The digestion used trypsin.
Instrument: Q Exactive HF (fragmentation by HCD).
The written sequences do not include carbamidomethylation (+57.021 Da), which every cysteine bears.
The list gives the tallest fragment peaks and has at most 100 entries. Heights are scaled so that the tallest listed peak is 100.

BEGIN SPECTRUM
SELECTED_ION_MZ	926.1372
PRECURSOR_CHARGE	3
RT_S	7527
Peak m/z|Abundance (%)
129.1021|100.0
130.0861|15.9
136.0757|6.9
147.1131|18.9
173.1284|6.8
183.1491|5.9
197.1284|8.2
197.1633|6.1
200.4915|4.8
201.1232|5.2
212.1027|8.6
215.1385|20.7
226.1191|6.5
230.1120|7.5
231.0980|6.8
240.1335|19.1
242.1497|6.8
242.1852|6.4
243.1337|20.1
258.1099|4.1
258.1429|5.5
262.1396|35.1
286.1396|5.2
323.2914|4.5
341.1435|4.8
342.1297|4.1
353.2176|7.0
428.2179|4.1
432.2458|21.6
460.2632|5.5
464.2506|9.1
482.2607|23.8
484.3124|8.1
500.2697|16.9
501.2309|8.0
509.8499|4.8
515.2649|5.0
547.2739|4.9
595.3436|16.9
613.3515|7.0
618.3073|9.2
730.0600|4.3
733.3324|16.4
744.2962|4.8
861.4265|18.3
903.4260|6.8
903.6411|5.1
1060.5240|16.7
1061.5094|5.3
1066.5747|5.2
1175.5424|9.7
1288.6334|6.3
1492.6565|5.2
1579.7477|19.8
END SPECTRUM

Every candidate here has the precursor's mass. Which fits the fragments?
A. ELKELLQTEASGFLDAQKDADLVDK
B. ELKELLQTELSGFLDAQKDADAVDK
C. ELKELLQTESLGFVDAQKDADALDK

Answer: B (ELKELLQTELSGFLDAQKDADAVDK).

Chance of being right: 0.99
Ions assigned: 129.1021 y1-H2O+, 130.0861 y1-NH3+, 147.1131 y1+, 173.1284 int LS-CO, 201.1232 int LS, 212.1027 int QT-H2O, 215.1385 a2+, 230.1120 int QT, 231.0980 int TE, 240.1335 int KE-H2O, 242.1497 int LQ, 242.1852 int LK, 243.1337 b2+, 258.1099 int ADA, 258.1429 int KE, 262.1396 y2+, 286.1396 int DAV, 353.2176 b3-H2O+, 432.2458 y4+, 482.2607 b4-H2O+, 484.3124 int LKEL, 500.2697 b4+, 547.2739 y5+, 595.3436 b5-H2O+, 613.3515 b5+, 618.3073 y6+, 733.3324 y7+, 861.4265 y8+, 1060.5240 y10+, 1066.5747 b9-H2O+, 1175.5424 y11+, 1288.6334 y12+, 1579.7477 y15+